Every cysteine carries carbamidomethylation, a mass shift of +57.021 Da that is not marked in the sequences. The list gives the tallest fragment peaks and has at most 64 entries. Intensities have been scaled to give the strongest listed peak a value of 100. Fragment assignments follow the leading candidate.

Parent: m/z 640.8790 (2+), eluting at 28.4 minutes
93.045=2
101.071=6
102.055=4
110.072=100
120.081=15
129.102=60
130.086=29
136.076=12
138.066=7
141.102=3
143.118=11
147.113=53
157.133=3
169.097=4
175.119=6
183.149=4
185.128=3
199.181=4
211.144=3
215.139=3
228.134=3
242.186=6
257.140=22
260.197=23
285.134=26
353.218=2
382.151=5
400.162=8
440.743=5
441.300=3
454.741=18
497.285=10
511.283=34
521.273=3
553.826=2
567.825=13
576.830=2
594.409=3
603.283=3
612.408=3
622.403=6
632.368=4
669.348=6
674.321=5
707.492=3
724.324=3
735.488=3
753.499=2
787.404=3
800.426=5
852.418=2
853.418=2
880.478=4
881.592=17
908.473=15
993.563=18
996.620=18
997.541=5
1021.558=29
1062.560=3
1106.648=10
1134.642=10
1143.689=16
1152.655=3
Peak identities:
* 147.113 = y1 +K
* 260.197 = y2 +I
* 612.408 = y6
* 881.592 = y8 +LR
* 441.300 = y8 2+
* 996.620 = y9 +D
* 1143.689 = y10 +F
* 285.134 = b2 +HF
* 400.162 = b3 +D
* 669.348 = b5 +LR
* 908.473 = b8 +PAA
* 454.741 = b8 2+
* 1021.558 = b9 +I
* 511.283 = b9 2+
* 1134.642 = b10 +I
* 567.825 = b10 2+
* 129.102 = y1-H2O
* 130.086 = y1-NH3
* 242.186 = y2-H2O
* 382.151 = b3-H2O
* 257.140 = a2
* 880.478 = a8
* 993.563 = a9
* 1106.648 = a10
* 632.368 = prec-NH3 2+
* 141.102 = int. PA-CO
* 157.133 = int. AI-CO
* 169.097 = int. PA
* 185.128 = int. AI
* 353.218 = int. PAAI
* 110.072 = imm H
* 120.081 = imm F
Likeliest peptide: HFDLRPAAIIK
Chance of being right: 0.99
Elemental formula: C60H97N17O14; Backbone bonds with an ion: 7 of 10; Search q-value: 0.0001; Observed mass: 1279.743 Da; Residues whose order the peaks leave open: L4-R5, P6-A8

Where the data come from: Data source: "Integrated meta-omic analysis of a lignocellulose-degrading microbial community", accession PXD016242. Sample details: organism: SEM1b microbial consortium (Ruminiclostridium thermocellum, Coprothermobacter proteolyticus, Methanothermobacter thermautotrophicus and others); material: cells from culture; medium: spruce cellulose medium; time: 23 h. The protein sample was treated with trypsin for digestion. Fragmentation by HCD; spectra measured on Q Exactive.